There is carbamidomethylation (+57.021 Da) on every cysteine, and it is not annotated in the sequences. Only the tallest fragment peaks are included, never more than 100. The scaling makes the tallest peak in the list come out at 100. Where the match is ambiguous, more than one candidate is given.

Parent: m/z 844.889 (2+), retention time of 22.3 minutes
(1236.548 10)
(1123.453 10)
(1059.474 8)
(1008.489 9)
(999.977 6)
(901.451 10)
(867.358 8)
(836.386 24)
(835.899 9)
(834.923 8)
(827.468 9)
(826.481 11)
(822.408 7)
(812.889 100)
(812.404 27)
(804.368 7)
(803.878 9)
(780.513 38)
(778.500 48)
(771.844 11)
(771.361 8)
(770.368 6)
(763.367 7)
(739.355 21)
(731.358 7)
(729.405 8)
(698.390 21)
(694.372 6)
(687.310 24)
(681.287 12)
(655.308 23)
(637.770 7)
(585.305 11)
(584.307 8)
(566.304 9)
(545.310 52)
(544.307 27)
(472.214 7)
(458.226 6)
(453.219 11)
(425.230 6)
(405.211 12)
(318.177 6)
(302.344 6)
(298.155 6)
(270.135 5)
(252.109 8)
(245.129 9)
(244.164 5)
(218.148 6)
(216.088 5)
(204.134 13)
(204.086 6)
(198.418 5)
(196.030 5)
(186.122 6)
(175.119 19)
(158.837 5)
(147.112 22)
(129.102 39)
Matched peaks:
129.10  y1-H2O
147.11  y1
186.12  y2-H2O
204.13  y2
245.13  b2
298.16  b3-H2O
318.18  y3
405.21  y4
425.23  a4
453.22  b4
566.30  b5
655.31  y12-CH4SO 2+
681.29  y6
687.31  y12 2+
694.37  b6
739.36  y14-CH4SO 2+
771.36  y14 2+
771.84  b14 2+
812.89  precursor-CH4SO 2+
835.90  precursor-H2O 2+
836.39  precursor-NH3 2+
867.36  y8
1008.49  b9
1059.47  y10-CH4SO
1123.45  y10
1236.55  y11
Proposed peptides: {"FPAHLQQADM[+15.9949]ESNGK": "99%"}
Monoisotopic mass: 1687.7624 Da
Bonds covered: 12 of 14
Precursor neutral mass: 1687.763 Da

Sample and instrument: The protease used was trypsin.